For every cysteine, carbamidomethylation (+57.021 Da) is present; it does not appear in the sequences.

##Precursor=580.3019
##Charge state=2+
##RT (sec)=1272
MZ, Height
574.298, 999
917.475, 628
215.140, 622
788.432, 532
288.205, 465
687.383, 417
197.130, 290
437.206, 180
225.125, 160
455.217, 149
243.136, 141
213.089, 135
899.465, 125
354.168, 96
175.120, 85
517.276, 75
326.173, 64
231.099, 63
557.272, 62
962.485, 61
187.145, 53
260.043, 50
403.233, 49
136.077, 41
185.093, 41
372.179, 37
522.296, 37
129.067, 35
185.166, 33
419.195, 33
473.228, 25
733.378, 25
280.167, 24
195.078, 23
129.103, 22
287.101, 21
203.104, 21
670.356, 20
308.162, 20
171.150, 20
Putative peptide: EIETLGNDLR
Match confidence: 0.99
Modified residues: none; Formula: C48H82N14O19; Calculated monoisotopic mass: 1158.5881 Da; Mass error: +1.0 ppm; Cleavages seen: 8 of 9; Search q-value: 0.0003; Protein's organism: Kuenenia stuttgartiensis; Observed mass: 1158.589 Da; Order not fixed by the main ion series: E1-I2
Fragment matches:
* 175.120 = y1+
* 203.104 = int(ET-CO)
* 213.089 = int(ET-H2O)
* 215.140 = a2+
* 225.125 = b2-H2O+
* 231.099 = int(ET)
* 243.136 = b2+
* 287.101 = int(GND)
* 288.205 = y2+
* 354.168 = b3-H2O+
* 372.179 = b3+
* 403.233 = y3+
* 455.217 = b4-H2O+
* 473.228 = b4+
* 517.276 = y4+
* 557.272 = y5-NH3+
* 574.298 = y5+
* 670.356 = y6-NH3+
* 687.383 = y6+
* 788.432 = y7+
* 899.465 = y8-H2O+
* 917.475 = y8+

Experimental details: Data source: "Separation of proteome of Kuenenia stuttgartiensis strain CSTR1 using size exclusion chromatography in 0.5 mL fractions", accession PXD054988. Sample organism: Candidatus Kuenenia stuttgartensis. Sample details: run type: fraction series; strain: CSTR1; material: cell extract; extract: size exclusion fraction F3 (0.5 mL); fraction: F3. The proteins had been digested by trypsin. Spectra were acquired by HCD fragmentation; the instrument was Orbitrap Fusion.